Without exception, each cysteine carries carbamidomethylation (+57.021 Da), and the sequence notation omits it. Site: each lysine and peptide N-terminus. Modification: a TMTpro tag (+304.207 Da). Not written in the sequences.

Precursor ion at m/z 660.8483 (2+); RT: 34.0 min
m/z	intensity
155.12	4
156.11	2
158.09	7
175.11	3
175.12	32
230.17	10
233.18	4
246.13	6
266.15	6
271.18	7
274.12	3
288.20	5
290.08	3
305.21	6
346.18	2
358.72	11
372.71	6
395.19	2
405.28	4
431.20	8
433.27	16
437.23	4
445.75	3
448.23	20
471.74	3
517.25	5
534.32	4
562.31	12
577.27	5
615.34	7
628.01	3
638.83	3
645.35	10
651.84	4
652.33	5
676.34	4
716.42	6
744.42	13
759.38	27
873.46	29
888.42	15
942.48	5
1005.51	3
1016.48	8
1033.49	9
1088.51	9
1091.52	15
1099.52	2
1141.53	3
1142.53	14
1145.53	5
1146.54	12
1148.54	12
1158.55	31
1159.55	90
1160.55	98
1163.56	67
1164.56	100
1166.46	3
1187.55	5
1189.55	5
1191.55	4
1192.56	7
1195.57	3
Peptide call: QET(-18.01)VECLR (probable)
Modified residues: dehydration on T3 | Calculated monoisotopic mass: 1319.6828 Da | Error: -0.6 ppm | Bonds covered: 7 of 7 | Organism: Homo sapiens
Annotated peaks:
| m/z | ion |
|---|---|
| 158.09 | y1-NH3 |
| 175.12 | y1 |
| 271.18 | y2-NH3 |
| 288.20 | y2 |
| 305.21 | whole tag |
| 405.28 | a1 |
| 431.20 | y3-NH3 |
| 433.27 | b1 |
| 448.23 | y3 |
| 534.32 | a2 |
| 562.31 | b2 |
| 577.27 | y4 |
| 645.35 | b3 |
| 651.84 | precursor-H2O++ |
| 652.33 | precursor-NH3++ |
| 676.34 | y5 |
| 716.42 | a4 |
| 744.42 | b4 |
| 759.38 | y6 |
| 873.46 | b5 |
| 888.42 | y7 |
| 1033.49 | b6 |

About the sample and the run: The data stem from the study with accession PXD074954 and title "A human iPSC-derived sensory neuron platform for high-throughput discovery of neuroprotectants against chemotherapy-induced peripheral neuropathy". The sample comes from Homo sapiens. Experimental condition: run type: fraction series; extract: Fe-NTA phosphopeptide enrichment; fraction: 17. Cleaved with trypsin. How were the spectra acquired? On Orbitrap Ascend, using HCD.